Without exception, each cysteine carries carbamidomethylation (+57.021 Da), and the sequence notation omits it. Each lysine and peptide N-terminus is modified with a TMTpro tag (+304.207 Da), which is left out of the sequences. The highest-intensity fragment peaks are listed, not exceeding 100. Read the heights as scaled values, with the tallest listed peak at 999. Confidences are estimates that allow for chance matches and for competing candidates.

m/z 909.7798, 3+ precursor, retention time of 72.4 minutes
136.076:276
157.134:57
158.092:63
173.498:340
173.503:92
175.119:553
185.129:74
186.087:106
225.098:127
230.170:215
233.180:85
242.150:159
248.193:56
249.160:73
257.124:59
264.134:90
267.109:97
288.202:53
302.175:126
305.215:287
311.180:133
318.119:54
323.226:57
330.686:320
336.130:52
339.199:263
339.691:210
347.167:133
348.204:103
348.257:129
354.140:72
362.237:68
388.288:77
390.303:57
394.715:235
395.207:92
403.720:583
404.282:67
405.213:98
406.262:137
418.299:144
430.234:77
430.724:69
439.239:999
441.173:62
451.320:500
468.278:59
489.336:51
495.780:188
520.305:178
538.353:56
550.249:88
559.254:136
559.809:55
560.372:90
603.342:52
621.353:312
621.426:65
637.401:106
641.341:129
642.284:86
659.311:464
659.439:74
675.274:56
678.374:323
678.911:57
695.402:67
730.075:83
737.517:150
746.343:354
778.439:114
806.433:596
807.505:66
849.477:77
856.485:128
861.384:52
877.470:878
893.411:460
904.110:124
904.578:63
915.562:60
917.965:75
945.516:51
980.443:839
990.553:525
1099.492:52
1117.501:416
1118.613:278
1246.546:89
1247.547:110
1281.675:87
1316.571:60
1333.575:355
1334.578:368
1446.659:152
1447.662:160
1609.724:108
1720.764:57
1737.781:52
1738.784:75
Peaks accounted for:
175.119,y1 +R
347.167,y3 +GD
659.311,y6 +PSQ
746.343,y7 +S
893.411,y8 +F
980.443,y9 +S
1117.501,y10 +H
559.254,y10^2+
1246.546,y11 +E
1333.575,y12 +S
1446.659,y13 +L
1609.724,y14 +Y
1737.781,y15 +Q
406.262,b1 +T
520.305,b2 +N
621.353,b3 +T
678.374,b4 +G
806.433,b5 +Q
877.470,b6 +A
990.553,b7 +L
1118.613,b8 +Q
1281.675,b9 +Y
917.965,b14^2+
158.092,y1-NH3
642.284,y6-NH3
1099.492,y10-H2O
550.249,y10-H2O^2+
1720.764,y15-NH3
603.342,b3-H2O
778.439,a5
849.477,a6
904.110,prec-NH3^3+
157.134,int AL-CO
185.129,int AL
186.087,int GQ
225.098,int HS
242.150,int LQ
257.124,int GQA
267.109,int EH
336.130,int SEH-H2O
354.140,int SEH
405.213,int LQY
441.173,int SEHS
136.076,Imm-Y
305.215,intact tag
1247.547,y11 M+1
1334.578,y12 M+1
1447.662,y13 M+1
1738.784,y15 M+1
Match: TNTGQALQYLSEHSFSPSQGDR (99%)
Formula: C110[13C]7H180N32[15N]2O41 | Mass error: -1.7 ppm | Intensity explained: 59% | Backbone bonds with an ion: 18 of 21 | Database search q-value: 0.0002

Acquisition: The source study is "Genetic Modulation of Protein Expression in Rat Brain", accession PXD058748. Sample from Rattus norvegicus. Conditions of this sample: material: whole brain. The protease used was trypsin. The mass spectrometer used was Orbitrap Fusion, with HCD as the fragmentation method.